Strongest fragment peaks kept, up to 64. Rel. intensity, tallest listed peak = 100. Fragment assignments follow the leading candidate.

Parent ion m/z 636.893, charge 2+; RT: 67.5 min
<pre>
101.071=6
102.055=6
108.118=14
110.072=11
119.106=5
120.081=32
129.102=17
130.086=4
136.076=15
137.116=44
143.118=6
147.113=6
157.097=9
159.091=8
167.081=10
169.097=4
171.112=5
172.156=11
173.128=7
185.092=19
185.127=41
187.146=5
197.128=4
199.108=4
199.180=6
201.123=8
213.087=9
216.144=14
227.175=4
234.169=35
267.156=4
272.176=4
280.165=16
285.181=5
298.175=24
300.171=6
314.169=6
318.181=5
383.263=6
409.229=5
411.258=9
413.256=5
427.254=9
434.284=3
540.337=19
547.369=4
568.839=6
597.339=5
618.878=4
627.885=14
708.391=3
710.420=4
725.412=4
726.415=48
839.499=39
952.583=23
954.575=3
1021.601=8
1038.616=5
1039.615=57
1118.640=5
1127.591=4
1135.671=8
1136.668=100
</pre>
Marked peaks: 102.055 -> immonium E; 157.097 -> internal PS-CO; 159.091 -> immonium W; 167.081 -> internal PS-H2O; 173.128 -> internal SL-CO; 185.092 -> internal PS; 185.127 -> y(1); 199.180 -> internal LL-CO; 201.123 -> internal SL; 227.175 -> internal LL; 234.169 -> b(2); 272.176 -> internal LW-CO; 280.165 -> internal PSL-H2O; 298.175 -> internal PSL; 300.171 -> internal LW; 314.169 -> y(2); 411.258 -> internal PSLL; 413.256 -> internal LLW; 427.254 -> y(3); 434.284 -> b(4); 540.337 -> y(4); 547.369 -> b(5); 568.839 -> y(9)++; 597.339 -> internal PSLLW; 627.885 -> p-H2O++; 710.420 -> internal PSLLWL; 726.415 -> y(5); 839.499 -> y(6); 952.583 -> y(7); 1021.601 -> y(8)-H2O; 1039.615 -> y(8); 1136.668 -> y(9)
Match: K(+8)PSLLWLLER(+10)
Confidence in the match: very strong
Formula: C48[13C]12H99N9[15N]6O14
Share of listed intensity explained: 67%
Cleavages seen: 9 of 9
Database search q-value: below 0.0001
Taxon: Homo sapiens

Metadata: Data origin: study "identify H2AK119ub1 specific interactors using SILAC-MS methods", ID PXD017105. The sample was prepared from Homo sapiens. Recorded for this sample: strain: HEK293T; material: nuclear extract pull-down; extract: mononucleosome pull-down, in-gel digest; bait: H2AK119ub1 mononucleosome and unmodified H2A mononucleosome mixed. Enzymatic digestion was performed using trypsin. The mass spectrometer used was Q Exactive, with HCD as the fragmentation method.